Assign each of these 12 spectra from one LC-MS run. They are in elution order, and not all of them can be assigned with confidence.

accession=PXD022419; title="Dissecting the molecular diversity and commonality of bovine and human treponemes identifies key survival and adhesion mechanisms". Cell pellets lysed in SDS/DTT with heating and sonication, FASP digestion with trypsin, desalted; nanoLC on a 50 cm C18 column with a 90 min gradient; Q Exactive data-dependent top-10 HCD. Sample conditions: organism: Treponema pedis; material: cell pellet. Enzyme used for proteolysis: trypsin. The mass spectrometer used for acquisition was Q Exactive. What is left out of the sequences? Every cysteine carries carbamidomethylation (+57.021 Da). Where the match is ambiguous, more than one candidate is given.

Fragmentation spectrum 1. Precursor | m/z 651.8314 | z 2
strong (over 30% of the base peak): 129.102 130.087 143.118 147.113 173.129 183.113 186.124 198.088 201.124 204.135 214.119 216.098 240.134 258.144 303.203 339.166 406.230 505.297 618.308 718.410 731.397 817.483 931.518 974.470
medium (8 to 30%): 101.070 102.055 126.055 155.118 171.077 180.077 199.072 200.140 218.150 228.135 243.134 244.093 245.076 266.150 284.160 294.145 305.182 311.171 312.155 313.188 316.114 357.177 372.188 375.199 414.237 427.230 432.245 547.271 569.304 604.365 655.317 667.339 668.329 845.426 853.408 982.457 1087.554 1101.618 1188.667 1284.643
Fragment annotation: {"y1": 147.113, "y2": 204.135, "y3": 303.203, "y4": 432.245, "y5": 547.271, "y6": 618.308, "y7": 731.397, "y8": 845.426, "y9": 974.470, "y10": 1087.554, "b2": 216.098, "y1-H2O": 129.102, "y1-NH3": 130.087, "y2-H2O": 186.124, "y4-H2O": 414.237, "b2-H2O": 198.088, "b2-NH3": 199.072, "b3-H2O": 311.171, "b3-NH3": 312.155, "b6-H2O": 667.339, "b6-NH3": 668.329, "b8-H2O": 853.408, "b9-H2O": 982.457, "a1": 101.070, "internal ADE": 316.114, "internal IEN-H2O": 339.166, "internal IEN": 357.177, "imm E": 102.055}
Proposed peptide: QSIENLADEVGK [99%]
Mods: none
Likely also present: ISGLNVNVVTSAK [z=2] - b2 201.124, y2 218.150, b3 258.144, y3 305.182, y4 406.230, y5 505.297, y6 604.365, y7 718.410, y8 817.483, y9 931.518, y11 1101.618

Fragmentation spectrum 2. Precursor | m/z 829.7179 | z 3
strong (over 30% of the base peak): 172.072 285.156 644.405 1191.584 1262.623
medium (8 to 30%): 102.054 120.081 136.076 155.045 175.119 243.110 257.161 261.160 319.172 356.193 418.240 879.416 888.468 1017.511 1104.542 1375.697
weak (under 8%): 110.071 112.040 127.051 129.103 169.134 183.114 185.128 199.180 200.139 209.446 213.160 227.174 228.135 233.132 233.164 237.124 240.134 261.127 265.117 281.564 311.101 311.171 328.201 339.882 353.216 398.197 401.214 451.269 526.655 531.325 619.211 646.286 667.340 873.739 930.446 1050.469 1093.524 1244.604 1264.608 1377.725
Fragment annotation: {"y1": 175.119, "y3": 451.269, "y5": 667.340, "y7": 879.416, "b2": 261.127, "b7": 646.286, "a2": 233.132, "imm E": 102.054, "imm Y": 136.076}
Proposed peptide: M[Oxidation]IGAEGAIVTEEGYGNPDTDYIR [90%]
Mods: oxidation on M1
Likely also present: GNIIASSEEDLIVGSR [z=2] - b2 172.072, b3 285.156, y3 319.172, y4 418.240, y5 531.325, y6 644.405, y11 1191.584, y12 1262.623, y13 1375.697

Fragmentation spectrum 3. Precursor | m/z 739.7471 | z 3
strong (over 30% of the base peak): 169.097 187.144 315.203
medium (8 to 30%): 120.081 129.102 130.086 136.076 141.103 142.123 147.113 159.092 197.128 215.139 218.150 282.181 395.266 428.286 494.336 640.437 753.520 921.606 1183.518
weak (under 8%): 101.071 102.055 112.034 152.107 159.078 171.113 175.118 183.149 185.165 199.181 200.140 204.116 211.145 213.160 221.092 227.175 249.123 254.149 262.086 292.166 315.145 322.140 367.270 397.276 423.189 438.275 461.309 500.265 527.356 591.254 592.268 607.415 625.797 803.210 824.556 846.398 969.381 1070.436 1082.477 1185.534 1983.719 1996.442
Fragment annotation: {"y1": 147.113, "y2": 218.150, "y3": 315.203, "y4": 428.286, "y5": 527.356, "y6": 640.437, "y7": 753.520, "y8": 824.556, "y9": 921.606, "y9++": 461.309, "b2": 215.139, "b10": 1183.518, "b10++": 592.268, "y1-H2O": 129.102, "y1-NH3": 130.086, "y2-H2O": 200.140, "b2-H2O": 197.128, "b3-H2O": 254.149, "a2": 187.144, "internal PA-CO": 141.103, "internal TG": 159.078, "internal PA": 169.097, "internal LP-CO": 183.149, "internal LV-CO": 185.165, "internal IL-CO": 199.181, "internal LP": 211.145, "internal LV": 213.160, "internal GY": 221.092, "internal IL": 227.175, "internal TC": 262.086, "internal LPA": 282.181, "internal TGY": 322.140, "internal LPAI": 395.266, "internal TGYT": 423.189, "internal PAILV": 494.336, "internal PAILVI": 607.415, "imm E": 102.055, "imm Y": 136.076}
Proposed peptide: ITGYTCTKEELPAILVIPAK [99%]
Mods: only the fixed ones

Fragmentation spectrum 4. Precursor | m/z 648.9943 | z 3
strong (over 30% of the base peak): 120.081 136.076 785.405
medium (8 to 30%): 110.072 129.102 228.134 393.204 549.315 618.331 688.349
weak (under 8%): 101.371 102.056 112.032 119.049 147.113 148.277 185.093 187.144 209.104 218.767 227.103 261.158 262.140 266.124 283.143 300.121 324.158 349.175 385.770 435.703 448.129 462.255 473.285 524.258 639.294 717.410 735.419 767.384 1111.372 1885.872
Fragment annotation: {"y1": 147.113, "y2": 262.140, "y3": 349.175, "y4": 462.255, "y6": 688.349, "y7": 785.405, "y7++": 393.204, "y9++": 524.258, "b2": 209.104, "b3": 266.124, "b6": 549.315, "b8": 735.419, "y1-H2O": 129.102, "y7-H2O": 767.384, "b7-H2O": 618.331, "b8-H2O": 717.410, "internal PE": 227.103, "internal GLG": 228.134, "internal PPE": 324.158, "imm E": 102.056, "imm H": 110.072, "imm F": 120.081, "imm Y": 136.076}
Proposed peptide: AHGLGLSVYFDPPEISDK [99%]
Mods: none

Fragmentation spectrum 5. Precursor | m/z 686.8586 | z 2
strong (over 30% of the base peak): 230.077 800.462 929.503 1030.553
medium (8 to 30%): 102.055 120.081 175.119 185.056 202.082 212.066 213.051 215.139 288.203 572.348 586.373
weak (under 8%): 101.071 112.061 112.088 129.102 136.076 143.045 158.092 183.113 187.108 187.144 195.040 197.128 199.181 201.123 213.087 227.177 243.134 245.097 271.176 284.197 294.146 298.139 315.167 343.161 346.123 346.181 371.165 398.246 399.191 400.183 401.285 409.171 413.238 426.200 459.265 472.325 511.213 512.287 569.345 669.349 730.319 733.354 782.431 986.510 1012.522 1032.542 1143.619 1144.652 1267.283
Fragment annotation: {"y1": 175.119, "y2": 288.203, "y3": 401.285, "y4": 472.325, "y5": 586.373, "y7": 800.462, "y8": 929.503, "y9": 1030.553, "b2": 230.077, "b3": 343.161, "y1-NH3": 158.092, "y2-NH3": 271.176, "y5-NH3": 569.345, "b2-H2O": 212.066, "b2-NH3": 213.051, "b4-H2O": 426.200, "a2": 202.082, "a3": 315.167, "internal LT-CO": 187.144, "internal LT-H2O": 197.128, "internal LI-CO": 199.181, "internal LT": 215.139, "internal LI": 227.177, "internal TED": 346.123, "internal DVNA": 400.183, "imm E": 102.055, "imm R-NH3": 112.088}
Proposed peptide: DNLTEDVNALIR [99%]
Mods: none

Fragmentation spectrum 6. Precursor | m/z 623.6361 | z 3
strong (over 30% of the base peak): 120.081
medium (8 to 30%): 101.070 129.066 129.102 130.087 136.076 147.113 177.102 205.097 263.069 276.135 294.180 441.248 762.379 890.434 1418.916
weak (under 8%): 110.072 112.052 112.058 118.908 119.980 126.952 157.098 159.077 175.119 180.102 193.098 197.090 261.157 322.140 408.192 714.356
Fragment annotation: {"y1": 147.113, "y2": 294.180, "y3": 441.248, "y6": 762.379, "y8": 890.434, "b2": 129.066, "b3": 276.135, "y1-H2O": 129.102, "y1-NH3": 130.087, "a2": 101.070, "internal VG": 157.098, "internal FI": 261.157, "internal M[Oxidation]D": 263.069, "internal GYT": 322.140, "internal FIM[Oxidation]": 408.192, "imm F": 120.081, "imm Y": 136.076}
Proposed peptide: GAFIM[Oxidation]DTQVGAGYTFFK [90%]
Mods: oxidation on M5

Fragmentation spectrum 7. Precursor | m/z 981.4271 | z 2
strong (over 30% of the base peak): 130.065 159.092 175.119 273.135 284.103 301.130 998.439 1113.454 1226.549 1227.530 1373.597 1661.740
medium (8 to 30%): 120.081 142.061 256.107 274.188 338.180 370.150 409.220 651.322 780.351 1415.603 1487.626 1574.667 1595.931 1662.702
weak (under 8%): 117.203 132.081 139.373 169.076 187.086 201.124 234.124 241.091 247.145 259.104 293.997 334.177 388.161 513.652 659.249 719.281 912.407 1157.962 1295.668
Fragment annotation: {"y1": 175.119, "y2": 338.180, "y3": 409.220, "y5": 651.322, "y8": 998.439, "y9": 1113.454, "y10": 1226.549, "y11": 1373.597, "y14": 1661.740, "b2": 301.130, "b3": 388.161, "b2-NH3": 284.103, "b3-H2O": 370.150, "b6-NH3": 719.281, "a2": 273.135, "imm F": 120.081, "imm W": 159.092}
Proposed peptide: NWSSNFIDSMENQAYR [99%]
Mods: none

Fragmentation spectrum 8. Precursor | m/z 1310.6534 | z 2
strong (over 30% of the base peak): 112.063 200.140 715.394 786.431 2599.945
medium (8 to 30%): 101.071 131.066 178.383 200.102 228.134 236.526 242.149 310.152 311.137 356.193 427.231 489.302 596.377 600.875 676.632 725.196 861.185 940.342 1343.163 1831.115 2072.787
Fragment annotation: {"y5": 489.302, "y7": 715.394, "y8": 786.431, "b2": 228.134, "b3": 356.193, "b4": 427.231, "a2": 200.140, "internal QA": 200.102, "internal IQ": 242.149, "imm Q": 101.071}
Proposed peptide: NIQAQLQEEYLNNFEAPEAGTIK [90%]
Mods: none

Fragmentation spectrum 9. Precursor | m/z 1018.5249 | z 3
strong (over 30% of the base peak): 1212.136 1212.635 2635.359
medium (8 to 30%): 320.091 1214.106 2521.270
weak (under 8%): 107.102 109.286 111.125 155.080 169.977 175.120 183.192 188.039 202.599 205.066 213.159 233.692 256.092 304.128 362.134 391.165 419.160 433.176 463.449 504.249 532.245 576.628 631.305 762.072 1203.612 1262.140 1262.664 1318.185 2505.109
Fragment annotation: {"y1": 175.120, "y22++": 1212.136, "y24": 2635.359, "y24++": 1318.185, "b2": 205.066, "b3": 320.091, "b4": 419.160, "b5": 532.245, "b6": 631.305, "y22-NH3++": 1203.612, "b3-CH4SO": 256.092, "a4": 391.165, "a5": 504.249, "y22++ M+1": 1212.635}
Proposed peptide: GM[Oxidation]DVLVPGLGEIIGGSEREENLEILQNR [60%] or none of these [40%]

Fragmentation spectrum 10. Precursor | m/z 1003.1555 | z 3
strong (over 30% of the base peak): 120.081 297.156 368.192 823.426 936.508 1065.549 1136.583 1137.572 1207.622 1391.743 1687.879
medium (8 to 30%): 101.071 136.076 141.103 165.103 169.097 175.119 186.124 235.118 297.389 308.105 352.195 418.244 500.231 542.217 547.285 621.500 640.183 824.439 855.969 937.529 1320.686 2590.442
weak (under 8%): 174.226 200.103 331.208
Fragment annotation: {"y1": 175.119, "y3": 331.208, "y4": 418.244, "y5": 547.285, "y7": 823.426, "y8": 936.508, "y9": 1065.549, "y10": 1136.583, "y11": 1207.622, "y12": 1320.686, "y13": 1391.743, "y16": 1687.879, "b2": 308.105, "b4": 542.217, "internal PA-CO": 141.103, "internal PA": 169.097, "internal AQ": 200.103, "internal PH": 235.118, "internal PAQ": 297.156, "internal PAQA": 368.192, "imm Q": 101.071, "imm F": 120.081, "imm Y": 136.076}
Proposed peptide: FCPHLDQM[Oxidation]QFPAQALAAELYIESGVR [99%]
Mods: oxidation on M8

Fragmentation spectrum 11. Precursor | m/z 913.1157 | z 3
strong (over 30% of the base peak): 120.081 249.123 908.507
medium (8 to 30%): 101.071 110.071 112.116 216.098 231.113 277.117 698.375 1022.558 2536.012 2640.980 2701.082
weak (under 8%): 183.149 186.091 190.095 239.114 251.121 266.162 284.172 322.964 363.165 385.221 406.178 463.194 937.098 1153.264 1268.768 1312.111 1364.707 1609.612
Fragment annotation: {"y2": 284.172, "y3": 385.221, "y6": 698.375, "y8": 908.507, "y9": 1022.558, "y12": 1364.707, "b2": 277.117, "y2-H2O": 266.162, "b3-H2O": 406.178, "b4-H2O": 463.194, "a2": 249.123, "internal SQ": 216.098, "internal TH": 239.114, "internal SQF": 363.165, "imm Q": 101.071, "imm H": 110.071, "imm F": 120.081}
Proposed peptide: EFFGASQLSQFMDQVNPLAELTHK [90%]
Mods: none

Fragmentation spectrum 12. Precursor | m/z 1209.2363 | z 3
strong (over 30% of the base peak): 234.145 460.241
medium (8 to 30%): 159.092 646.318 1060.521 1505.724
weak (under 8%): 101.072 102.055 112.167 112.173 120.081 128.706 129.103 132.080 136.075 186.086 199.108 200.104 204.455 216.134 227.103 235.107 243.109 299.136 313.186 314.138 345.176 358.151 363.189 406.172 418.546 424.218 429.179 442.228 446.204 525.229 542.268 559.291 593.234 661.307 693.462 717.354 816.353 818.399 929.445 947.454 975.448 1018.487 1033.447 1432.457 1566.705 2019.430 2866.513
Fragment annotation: {"y2": 234.145, "y3": 363.189, "y4": 460.241, "y5": 646.318, "y6": 717.354, "y7": 818.399, "y8": 947.454, "y9": 1060.521, "y13": 1505.724, "y1-H2O": 129.103, "y2-H2O": 216.134, "y3-H2O": 345.176, "y4-H2O": 442.228, "b5-NH3": 525.229, "b7-NH3": 816.353, "b8-NH3": 929.445, "internal NA": 186.086, "internal PE-CO": 199.108, "internal AQ": 200.104, "internal PE": 227.103, "internal QN": 243.109, "internal PSN": 299.136, "internal QLA": 313.186, "internal GWN": 358.151, "internal QNY": 406.172, "internal PSNF": 446.204, "imm Q": 101.072, "imm E": 102.055, "imm F": 120.081, "imm Y": 136.075, "imm W": 159.092}
Proposed peptide: LDAQNYQLAALGWNADFNDPSNFLETAWPESK [90%]
Mods: none